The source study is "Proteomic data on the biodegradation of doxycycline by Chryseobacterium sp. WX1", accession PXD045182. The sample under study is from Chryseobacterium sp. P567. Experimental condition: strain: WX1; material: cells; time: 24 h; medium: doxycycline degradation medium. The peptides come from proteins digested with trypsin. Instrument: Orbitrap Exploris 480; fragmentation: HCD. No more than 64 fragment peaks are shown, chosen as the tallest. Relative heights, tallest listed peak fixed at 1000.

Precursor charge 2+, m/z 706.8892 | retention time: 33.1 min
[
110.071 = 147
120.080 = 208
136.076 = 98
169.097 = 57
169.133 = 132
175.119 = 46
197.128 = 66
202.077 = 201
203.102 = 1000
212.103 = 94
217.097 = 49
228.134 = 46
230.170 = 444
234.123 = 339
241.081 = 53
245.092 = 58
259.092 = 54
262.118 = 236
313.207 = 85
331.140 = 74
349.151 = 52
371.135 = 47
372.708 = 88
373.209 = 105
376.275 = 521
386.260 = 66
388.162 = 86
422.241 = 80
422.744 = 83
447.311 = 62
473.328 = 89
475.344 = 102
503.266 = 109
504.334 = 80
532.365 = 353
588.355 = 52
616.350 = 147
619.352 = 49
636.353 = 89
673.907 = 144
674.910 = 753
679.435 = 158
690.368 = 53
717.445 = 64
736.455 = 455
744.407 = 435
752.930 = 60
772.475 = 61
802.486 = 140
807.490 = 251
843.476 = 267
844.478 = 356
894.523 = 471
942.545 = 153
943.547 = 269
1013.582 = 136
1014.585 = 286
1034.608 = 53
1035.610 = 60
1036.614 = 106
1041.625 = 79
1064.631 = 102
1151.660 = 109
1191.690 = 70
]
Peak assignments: {"y1 +K[TMT6plex]": 376.275, "y2 +V": 475.344, "y3 +G": 532.365, "y4 +F": 679.435, "y5 +G": 736.455, "y6 +A": 807.490, "y7 +S": 894.523, "y9 +GL": 1064.631, "y10 +S": 1151.660, "b2 +NF": 262.118, "b3 +S": 349.151, "b2-NH3": 245.092, "b3-H2O": 331.140, "b4-H2O": 388.162, "a2": 234.123, "Imm-F": 120.080, "tag ion": 230.170}
Top candidate: NFSGLSAGFGVK[TMT6plex] (confident)
Formula: C62[13C]4H102N15[15N]O18
Calculated mass: 1411.7663 Da
Error: -1.7 ppm
Backbone bonds with an ion: 9 of 11
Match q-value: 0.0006
Protein match: Type IX secretion system protein PorQ (porQ, A0A411DTG8)
Residues the ladder does not order: N1-F2, G4-L5